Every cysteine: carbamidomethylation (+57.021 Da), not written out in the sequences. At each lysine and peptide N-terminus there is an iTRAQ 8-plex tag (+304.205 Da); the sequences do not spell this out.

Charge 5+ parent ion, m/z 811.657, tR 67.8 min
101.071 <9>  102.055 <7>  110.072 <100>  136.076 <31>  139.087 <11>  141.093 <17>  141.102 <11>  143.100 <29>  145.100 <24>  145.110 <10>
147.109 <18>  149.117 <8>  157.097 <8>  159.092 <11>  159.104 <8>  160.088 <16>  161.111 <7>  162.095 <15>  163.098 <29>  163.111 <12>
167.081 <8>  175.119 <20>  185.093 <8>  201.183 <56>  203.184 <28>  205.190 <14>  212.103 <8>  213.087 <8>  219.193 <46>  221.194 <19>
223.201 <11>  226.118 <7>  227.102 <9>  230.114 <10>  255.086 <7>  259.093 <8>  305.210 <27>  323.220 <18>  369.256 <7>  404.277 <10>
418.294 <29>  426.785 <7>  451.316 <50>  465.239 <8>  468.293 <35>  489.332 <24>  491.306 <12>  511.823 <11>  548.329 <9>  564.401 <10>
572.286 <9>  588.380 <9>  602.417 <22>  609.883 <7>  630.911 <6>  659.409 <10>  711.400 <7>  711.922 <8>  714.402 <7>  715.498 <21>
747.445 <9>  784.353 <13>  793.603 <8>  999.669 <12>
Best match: IAILHENFTTVKPEDAYEDFIVKPPVR
Estimated confidence: 0.90
Next best: none
Molecular formula: C167[13C]21H297N44[15N]3O51
Calculated mass: 4053.2707 Da
Bonds covered: 11 of 26
Neutral mass: 4053.249 Da
Peak identities: immonium H at 110.072, y4 at 468.293, immonium Y at 136.076, b1 at 418.294, b2 at 489.332, b3 at 602.417, b4 at 715.498, y1 at 175.119, y6 at 999.669, b6^2+ at 491.306, b12^3+ at 659.409, b7^2+ at 548.329, immonium E at 102.055, b10-NH3^2+ at 714.402, b5^2+ at 426.785

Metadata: The sample under study is from Homo sapiens. The peptides result from digestion with trypsin. Instrument: Q Exactive.